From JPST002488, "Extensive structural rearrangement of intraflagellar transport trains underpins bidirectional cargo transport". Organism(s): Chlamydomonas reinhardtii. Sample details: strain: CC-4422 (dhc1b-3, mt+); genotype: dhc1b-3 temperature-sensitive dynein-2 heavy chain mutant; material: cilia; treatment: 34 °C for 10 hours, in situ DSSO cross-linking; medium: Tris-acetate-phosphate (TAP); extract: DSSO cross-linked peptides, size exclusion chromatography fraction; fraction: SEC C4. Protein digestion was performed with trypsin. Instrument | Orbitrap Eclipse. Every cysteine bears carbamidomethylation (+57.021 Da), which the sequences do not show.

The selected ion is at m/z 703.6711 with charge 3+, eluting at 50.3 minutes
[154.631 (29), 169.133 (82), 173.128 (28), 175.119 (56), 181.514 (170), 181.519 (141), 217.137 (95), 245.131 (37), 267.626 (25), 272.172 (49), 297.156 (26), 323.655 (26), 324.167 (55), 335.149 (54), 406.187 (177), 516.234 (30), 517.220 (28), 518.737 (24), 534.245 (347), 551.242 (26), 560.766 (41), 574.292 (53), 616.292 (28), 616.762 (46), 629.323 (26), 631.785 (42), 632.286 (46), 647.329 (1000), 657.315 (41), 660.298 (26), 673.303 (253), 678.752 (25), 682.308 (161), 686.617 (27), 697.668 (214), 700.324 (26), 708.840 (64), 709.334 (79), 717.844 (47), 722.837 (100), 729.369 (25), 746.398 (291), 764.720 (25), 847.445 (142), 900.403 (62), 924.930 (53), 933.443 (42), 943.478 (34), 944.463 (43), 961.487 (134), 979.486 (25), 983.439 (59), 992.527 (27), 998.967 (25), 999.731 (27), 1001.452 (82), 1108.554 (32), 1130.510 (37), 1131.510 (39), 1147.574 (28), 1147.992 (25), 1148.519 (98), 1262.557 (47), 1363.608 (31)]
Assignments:
- y1, 175.119
- y2, 335.149
- y3, 406.187
- y4, 534.245
- y4(2+), 267.626
- y5, 647.329
- y5(2+), 324.167
- y6, 746.398
- y7, 847.445
- y8, 961.487
- y9, 1108.554
- b2, 245.131
- b5, 657.315
- b7, 900.403
- b8, 1001.452
- b9, 1148.519
- b10, 1262.557
- b10(2+), 631.785
- b11, 1363.608
- b11(2+), 682.308
- y4-H2O, 516.234
- y4-NH3, 517.220
- y6-NH3, 729.369
- y8-H2O, 943.478
- y8-NH3, 944.463
- y12-H2O(2+), 717.844
- b8-H2O, 983.439
- b9-H2O, 1130.510
- b11-H2O(2+), 673.303
- b12-H2O(2+), 722.837
- a2, 217.137
- a5, 629.323
- precursor-H2O(3+), 697.668
- b10(2+) iso1, 632.286
- b9-H2O iso1, 1131.510
Call: LMQFHQDTFNTVLQACR [secure]
Modifications: only the fixed ones
Molecular formula: C91H141N27O27S2
Monoisotopic mass: 2107.9932 Da
Explained intensity: 76%
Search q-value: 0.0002
From protein: AAA+ ATPase domain-containing protein (CHLRE_14g627576v5, A0A2K3CYE9)
Location: 328-344
Measured neutral mass: 2107.991 Da